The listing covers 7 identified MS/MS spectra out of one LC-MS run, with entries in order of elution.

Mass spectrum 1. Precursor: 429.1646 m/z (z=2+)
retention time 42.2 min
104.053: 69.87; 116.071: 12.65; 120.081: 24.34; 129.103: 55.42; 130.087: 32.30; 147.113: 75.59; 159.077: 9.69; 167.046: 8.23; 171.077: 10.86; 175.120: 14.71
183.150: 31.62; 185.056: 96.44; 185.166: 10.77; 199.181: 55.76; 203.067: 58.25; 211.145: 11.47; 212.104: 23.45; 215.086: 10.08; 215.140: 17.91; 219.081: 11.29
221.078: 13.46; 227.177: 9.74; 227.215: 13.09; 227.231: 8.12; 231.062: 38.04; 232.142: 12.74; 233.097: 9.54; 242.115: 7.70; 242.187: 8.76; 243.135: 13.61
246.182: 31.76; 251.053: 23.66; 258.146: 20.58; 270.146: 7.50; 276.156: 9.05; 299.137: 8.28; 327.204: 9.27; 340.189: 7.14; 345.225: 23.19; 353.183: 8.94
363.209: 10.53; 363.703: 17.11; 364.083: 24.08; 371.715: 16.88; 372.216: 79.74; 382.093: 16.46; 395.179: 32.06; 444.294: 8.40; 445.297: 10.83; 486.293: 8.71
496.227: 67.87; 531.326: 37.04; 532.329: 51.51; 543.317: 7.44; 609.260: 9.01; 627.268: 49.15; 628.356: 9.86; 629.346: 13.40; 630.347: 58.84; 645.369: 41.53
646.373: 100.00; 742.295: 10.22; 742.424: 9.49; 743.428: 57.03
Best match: DDMTC[+45.9877]VK 90%
Precursor neutral mass: 856.315 Da
Fragment assignments:
mz,ion
147.11,y1
246.18,y2
395.18,y3
496.23,y4
627.27,y5
742.30,y6
231.06,b2
129.10,y1-H2O
130.09,y1-NH3
609.26,y5-H2O
203.07,a2
364.08,int MTC[+45.9877]-H2O
382.09,int MTC[+45.9877]
104.05,imm(M)

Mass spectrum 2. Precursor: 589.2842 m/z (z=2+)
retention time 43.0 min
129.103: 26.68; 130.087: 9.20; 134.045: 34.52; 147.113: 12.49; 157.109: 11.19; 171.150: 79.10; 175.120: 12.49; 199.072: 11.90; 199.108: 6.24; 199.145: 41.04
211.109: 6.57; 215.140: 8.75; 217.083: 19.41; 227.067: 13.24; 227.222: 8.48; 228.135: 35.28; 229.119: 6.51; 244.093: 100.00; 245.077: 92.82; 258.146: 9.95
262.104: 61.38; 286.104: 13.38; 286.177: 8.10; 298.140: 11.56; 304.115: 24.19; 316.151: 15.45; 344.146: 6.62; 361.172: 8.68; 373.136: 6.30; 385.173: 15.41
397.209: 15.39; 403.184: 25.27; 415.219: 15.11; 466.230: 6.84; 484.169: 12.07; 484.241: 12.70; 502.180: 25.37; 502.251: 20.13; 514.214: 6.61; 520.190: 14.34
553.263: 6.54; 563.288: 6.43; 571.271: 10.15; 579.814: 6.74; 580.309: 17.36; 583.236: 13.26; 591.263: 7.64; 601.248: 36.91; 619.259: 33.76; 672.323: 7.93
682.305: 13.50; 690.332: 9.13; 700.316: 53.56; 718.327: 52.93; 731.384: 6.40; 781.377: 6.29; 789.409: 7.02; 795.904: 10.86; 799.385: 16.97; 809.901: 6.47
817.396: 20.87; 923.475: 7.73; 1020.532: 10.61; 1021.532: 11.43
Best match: VVSESSEVVQD 99%
Formula: C48H80N12O22; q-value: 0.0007; Protein's organism: Danio rerio; Precursor neutral mass: 1176.554 Da; Order not fixed by the main ion series: S6-E7
Fragment assignments:
mz,ion
134.05,y1
262.10,y2
361.17,y3
199.15,b2
286.18,b3
415.22,b4
502.25,b5
718.33,b7
817.40,b8
244.09,y2-H2O
245.08,y2-NH3
344.15,y3-NH3
397.21,b4-H2O
484.24,b5-H2O
571.27,b6-H2O
700.32,b7-H2O
799.39,b8-H2O
171.15,a2
690.33,a7
199.07,int SE-H2O
211.11,int EV-H2O
217.08,int SE
228.14,int VQ
229.12,int EV
286.10,int SES-H2O
298.14,int VSE-H2O
304.12,int SES
316.15,int VSE
403.18,int VSES

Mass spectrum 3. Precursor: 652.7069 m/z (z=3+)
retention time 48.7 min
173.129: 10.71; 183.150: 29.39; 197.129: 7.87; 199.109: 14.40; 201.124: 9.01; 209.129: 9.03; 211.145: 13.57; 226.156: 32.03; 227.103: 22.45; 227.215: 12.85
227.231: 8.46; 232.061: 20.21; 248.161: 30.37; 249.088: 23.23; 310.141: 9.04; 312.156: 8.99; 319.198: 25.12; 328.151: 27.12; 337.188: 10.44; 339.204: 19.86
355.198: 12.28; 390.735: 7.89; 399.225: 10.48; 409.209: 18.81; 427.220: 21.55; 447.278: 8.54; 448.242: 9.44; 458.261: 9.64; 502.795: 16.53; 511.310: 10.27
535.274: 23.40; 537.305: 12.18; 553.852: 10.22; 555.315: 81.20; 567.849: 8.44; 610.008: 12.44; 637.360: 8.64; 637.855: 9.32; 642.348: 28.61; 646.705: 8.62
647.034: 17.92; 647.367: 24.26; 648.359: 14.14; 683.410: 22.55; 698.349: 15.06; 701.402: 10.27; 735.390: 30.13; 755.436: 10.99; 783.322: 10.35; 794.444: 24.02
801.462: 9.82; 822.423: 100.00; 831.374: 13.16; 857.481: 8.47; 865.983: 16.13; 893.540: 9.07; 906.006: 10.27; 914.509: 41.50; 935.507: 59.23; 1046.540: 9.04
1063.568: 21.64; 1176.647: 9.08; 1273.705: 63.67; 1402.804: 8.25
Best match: KPETVKPLQISSLSEATK 99%
Formula: C86H150N22O29; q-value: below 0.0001; Protein's organism: Danio rerio; Precursor neutral mass: 1955.099 Da; Order not fixed by the main ion series: T4-V5, T17-K18
Fragment assignments:
mz,ion
248.16,y2
319.20,y3
448.24,y4
535.27,y5
648.36,y6
735.39,y7
822.42,y8
935.51,y9
1063.57,y10
1176.65,y11
1273.71,y12
637.36,y12++
701.40,y13++
801.46,y15++
865.98,y16++
914.51,y17++
610.01,y17+++
226.16,b2
355.20,b3
555.32,b5
683.41,b6
390.74,b7++
893.54,b8
447.28,b8++
511.31,b9++
567.85,b10++
1046.54,y10-NH3
209.13,b2-NH3
337.19,b3-H2O
537.31,b5-H2O
502.80,b9-NH3++
646.71,parent-H2O+++
647.03,parent-NH3+++
173.13,int TV-CO
183.15,int PL-CO
199.11,int PE-CO
201.12,int TV
211.15,int PL
227.10,int PE
310.14,int PET-H2O
328.15,int PET
339.20,int PLQ
427.22,int PETV
458.26,int ETVK
647.37,parent-NH3+++ isotope

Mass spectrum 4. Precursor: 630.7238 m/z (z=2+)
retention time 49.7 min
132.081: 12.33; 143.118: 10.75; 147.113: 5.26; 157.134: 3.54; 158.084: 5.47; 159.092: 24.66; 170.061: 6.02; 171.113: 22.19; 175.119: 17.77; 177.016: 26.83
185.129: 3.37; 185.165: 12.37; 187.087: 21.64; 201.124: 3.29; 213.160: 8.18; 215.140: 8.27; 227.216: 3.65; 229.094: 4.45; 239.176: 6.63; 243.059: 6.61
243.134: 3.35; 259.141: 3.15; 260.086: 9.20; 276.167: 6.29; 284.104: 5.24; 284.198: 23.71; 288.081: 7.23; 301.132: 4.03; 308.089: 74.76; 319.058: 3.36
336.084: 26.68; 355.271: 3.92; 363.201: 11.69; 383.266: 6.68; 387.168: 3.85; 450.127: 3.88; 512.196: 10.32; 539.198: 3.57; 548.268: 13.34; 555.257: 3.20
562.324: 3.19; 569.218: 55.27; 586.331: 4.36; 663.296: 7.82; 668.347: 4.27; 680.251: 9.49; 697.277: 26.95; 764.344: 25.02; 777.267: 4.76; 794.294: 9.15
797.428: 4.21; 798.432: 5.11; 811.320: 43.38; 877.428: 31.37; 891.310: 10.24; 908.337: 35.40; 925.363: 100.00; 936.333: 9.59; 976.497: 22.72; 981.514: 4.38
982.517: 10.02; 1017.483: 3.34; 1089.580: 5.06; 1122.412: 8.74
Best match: C[+45.9877]WNNQGC[+45.9877]STR 90%
Precursor neutral mass: 1259.433 Da
Fragment assignments:
mz,ion
175.12,y1
276.17,y2
363.20,y3
512.20,y4
569.22,y5
697.28,y6
811.32,y7
925.36,y8
336.08,b2
450.13,b3
259.14,y2-NH3
680.25,y6-NH3
794.29,y7-NH3
908.34,y8-NH3
308.09,a2
229.09,int NN
301.13,int WN
159.09,imm(W)
Probable co-eluting peptide: VAIVITDGQTDK, 2+, precursor 630.35. Ions: y1 147.11, b2 171.11, b3 284.20, b4 383.27, y5 548.27, y6 663.30, y7 764.34, y8 877.43, y9 976.50, y10 1089.58

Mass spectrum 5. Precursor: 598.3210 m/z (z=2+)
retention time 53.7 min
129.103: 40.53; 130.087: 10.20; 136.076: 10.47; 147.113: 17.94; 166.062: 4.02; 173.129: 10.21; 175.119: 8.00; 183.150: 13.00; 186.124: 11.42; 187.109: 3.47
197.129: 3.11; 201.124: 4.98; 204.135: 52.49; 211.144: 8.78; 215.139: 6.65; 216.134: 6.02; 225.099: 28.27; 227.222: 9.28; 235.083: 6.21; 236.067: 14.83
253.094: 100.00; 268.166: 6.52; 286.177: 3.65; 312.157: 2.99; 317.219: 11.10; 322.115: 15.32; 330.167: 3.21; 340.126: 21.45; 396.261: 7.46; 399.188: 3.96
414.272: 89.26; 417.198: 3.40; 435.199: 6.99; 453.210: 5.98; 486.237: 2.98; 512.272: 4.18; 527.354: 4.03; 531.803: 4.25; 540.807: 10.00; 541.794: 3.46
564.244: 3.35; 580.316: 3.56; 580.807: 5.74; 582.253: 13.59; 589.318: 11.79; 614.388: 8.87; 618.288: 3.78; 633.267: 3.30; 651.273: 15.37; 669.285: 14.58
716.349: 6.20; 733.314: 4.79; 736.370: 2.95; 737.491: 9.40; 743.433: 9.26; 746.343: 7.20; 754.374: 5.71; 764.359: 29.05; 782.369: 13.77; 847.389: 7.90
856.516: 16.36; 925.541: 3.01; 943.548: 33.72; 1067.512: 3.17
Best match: DHSLESLPLGK 99%
Formula: C52H86N14O18; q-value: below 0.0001; Protein's organism: Danio rerio; Precursor neutral mass: 1194.627 Da; Order not fixed by the main ion series: none
Fragment assignments:
mz,ion
147.11,y1
204.14,y2
317.22,y3
414.27,y4
527.35,y5
614.39,y6
743.43,y7
856.52,y8
943.55,y9
540.81,y10++
253.09,b2
340.13,b3
453.21,b4
582.25,b5
669.29,b6
782.37,b7
129.10,y1-H2O
130.09,y1-NH3
186.12,y2-H2O
187.11,y2-NH3
396.26,y4-H2O
925.54,y9-H2O
531.80,y10-H2O++
235.08,b2-H2O
322.12,b3-H2O
435.20,b4-H2O
564.24,b5-H2O
651.27,b6-H2O
764.36,b7-H2O
225.10,a2
754.37,a7
589.32,parent-H2O++
173.13,int SL-CO
183.15,int LP-CO
201.12,int SL
211.14,int LP
268.17,int PLG
312.16,int SLE-H2O
330.17,int SLE
417.20,int SLES

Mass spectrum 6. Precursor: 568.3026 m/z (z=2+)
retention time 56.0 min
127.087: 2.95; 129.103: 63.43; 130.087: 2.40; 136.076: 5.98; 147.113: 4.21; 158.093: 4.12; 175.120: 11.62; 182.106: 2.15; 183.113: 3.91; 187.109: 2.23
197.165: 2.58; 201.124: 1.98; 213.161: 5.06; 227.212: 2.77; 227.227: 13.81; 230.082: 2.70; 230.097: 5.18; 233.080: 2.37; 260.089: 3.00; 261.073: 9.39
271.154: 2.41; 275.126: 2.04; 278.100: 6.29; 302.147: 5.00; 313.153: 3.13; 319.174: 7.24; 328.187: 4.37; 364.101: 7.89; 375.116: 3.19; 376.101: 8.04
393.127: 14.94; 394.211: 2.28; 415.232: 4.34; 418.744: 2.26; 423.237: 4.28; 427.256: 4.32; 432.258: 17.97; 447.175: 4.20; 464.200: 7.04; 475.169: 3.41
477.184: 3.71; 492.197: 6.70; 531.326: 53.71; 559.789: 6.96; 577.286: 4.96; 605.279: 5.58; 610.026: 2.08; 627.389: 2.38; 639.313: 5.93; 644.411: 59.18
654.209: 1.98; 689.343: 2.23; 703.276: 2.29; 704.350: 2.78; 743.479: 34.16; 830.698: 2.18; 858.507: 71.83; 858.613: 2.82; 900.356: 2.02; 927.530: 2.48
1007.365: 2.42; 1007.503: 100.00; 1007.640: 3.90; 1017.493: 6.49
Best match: KC[+45.9877]DVIVLSGR 90%
Protein's organism: Danio rerio; Precursor neutral mass: 1134.591 Da
Fragment assignments:
mz,ion
175.12,y1
319.17,y3
432.26,y4
531.33,y5
644.41,y6
743.48,y7
858.51,y8
1007.50,y9
278.10,b2
393.13,b3
492.20,b4
605.28,b5
704.35,b6
158.09,y1-NH3
302.15,y3-NH3
415.23,y4-NH3
627.39,y6-NH3
260.09,b2-H2O
261.07,b2-NH3
375.12,b3-H2O
376.10,b3-NH3
475.17,b4-NH3
464.20,a4
577.29,a5
559.79,parent-NH3++
183.11,int LS-H2O
201.12,int LS
213.16,int VI
328.19,int DVI
364.10,int C[+45.9877]DV
427.26,int DVIV
477.18,int C[+45.9877]DVI

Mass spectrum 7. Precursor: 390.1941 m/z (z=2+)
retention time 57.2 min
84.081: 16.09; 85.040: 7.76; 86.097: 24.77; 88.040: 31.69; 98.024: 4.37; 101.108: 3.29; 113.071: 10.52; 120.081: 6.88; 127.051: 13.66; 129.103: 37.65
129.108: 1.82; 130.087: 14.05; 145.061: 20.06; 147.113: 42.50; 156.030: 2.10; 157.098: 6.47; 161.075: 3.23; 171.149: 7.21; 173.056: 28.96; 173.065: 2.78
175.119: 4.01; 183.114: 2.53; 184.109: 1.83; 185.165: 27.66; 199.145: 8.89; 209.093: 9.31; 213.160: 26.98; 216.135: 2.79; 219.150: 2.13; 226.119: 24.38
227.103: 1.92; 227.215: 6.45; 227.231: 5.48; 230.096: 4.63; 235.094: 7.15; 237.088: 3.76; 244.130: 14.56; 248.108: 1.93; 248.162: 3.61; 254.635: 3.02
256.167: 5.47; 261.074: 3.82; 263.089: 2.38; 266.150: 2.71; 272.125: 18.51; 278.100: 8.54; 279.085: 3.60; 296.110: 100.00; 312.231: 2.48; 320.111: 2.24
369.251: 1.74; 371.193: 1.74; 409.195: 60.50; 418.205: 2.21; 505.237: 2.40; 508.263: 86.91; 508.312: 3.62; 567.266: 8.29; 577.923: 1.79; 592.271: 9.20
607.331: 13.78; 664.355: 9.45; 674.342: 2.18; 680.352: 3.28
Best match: DGVVLC[+45.9877]K 90%
Precursor neutral mass: 778.374 Da
Fragment assignments:
mz,ion
147.11,y1
296.11,y2
409.20,y3
508.26,y4
254.64,y4++
607.33,y5
664.36,y6
173.06,b2
272.13,b3
371.19,b4
129.10,y1-H2O
130.09,y1-NH3
278.10,y2-H2O
279.09,y2-NH3
88.04,a1
145.06,a2
244.13,a3
157.10,int GV
171.15,int VV-CO
185.17,int VL-CO
199.15,int VV
213.16,int VL
235.09,int LC[+45.9877]-CO
256.17,int GVV
263.09,int LC[+45.9877]
312.23,int VVL
369.25,int GVVL
84.08,imm(K-NH3)
86.10,imm(L/I)
101.11,imm(K)

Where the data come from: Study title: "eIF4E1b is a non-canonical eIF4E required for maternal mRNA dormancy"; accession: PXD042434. Species sampled: Danio rerio. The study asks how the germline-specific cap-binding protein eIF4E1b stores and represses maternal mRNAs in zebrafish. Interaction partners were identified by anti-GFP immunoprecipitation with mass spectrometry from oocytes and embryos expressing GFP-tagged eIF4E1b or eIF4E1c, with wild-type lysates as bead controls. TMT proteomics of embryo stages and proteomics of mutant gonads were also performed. Proteins were proteolysed with trypsin. Fragmentation mode: HCD.